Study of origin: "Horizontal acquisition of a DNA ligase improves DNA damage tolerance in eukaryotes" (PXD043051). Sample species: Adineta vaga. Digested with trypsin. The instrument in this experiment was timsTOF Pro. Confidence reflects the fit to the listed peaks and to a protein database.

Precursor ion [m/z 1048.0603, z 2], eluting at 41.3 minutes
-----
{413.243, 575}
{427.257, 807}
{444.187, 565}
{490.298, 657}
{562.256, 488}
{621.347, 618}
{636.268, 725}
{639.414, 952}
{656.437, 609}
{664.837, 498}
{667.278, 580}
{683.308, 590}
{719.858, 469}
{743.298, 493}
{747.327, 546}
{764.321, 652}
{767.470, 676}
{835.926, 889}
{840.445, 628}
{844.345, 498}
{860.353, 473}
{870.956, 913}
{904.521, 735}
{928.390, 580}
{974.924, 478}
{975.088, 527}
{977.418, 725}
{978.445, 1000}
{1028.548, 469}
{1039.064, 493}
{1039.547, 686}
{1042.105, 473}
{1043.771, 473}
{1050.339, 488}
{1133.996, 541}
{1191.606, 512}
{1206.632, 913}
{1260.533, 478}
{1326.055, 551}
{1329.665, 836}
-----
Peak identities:
y4	490.298
y10	1191.606
y11^2+	664.837
b4	427.257
b6	639.414
b7	767.470
b8	904.521
y12-H2O^2+	719.858
precursor-H2O^2+	1039.064
precursor-NH3^2+	1039.547
internal EIAV	413.243
Peptide matches:
1) IEIAVLQHDDKTNQTTIR: 90%
Mods: none; Theoretical neutral mass: 2094.1069 Da; Mass error: -0.4 ppm; Cleavages seen: 5 of 17; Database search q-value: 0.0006; Precursor neutral mass: 2094.106 Da; Order not fixed by the main ion series: I1-A4, V5-L6, D9-Q14, T15-R18